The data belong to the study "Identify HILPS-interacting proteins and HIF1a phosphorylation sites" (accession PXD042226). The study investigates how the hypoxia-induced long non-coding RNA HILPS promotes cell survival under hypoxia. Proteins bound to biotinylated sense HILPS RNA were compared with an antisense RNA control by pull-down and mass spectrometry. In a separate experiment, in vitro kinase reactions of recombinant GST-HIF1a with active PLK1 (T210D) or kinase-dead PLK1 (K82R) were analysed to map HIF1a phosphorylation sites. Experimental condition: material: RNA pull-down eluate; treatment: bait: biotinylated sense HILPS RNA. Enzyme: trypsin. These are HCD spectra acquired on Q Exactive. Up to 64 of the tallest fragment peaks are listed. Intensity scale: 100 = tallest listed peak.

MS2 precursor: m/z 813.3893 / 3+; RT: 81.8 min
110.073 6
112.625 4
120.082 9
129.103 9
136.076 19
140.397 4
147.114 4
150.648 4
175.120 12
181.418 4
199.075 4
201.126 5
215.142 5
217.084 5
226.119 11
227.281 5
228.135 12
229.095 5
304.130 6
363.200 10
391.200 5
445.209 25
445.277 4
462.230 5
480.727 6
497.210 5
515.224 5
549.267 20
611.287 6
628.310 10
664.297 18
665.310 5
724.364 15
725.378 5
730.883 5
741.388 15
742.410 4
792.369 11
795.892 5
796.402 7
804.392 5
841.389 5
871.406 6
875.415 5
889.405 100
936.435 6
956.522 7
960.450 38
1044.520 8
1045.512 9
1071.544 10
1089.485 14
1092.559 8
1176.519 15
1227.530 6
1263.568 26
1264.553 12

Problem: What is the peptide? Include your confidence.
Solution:
1) NNQSALLYGTLSSEAPQDGESTR, probability 99%

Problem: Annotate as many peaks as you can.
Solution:
136.076	imm(Y)
175.120	y1
201.126	int. LS
215.142	int. TL
217.084	int. SE
226.119	int. PQ
229.095	b2
363.200	y3
445.209	y8++
480.727	y9++
497.210	b5-H2O
515.224	b5
549.267	y5
611.287	b6-NH3
628.310	b6
664.297	y6
724.364	b7-NH3
741.388	b7
871.406	y8-H2O
889.405	y8
960.450	y9
1044.520	b10-H2O
1045.512	b10-NH3
1089.485	y10
1176.519	y11
1263.568	y12

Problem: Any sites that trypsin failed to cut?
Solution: None.

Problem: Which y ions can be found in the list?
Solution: y1, y3, y5, y6, y8, y9, y10, y11 and y12.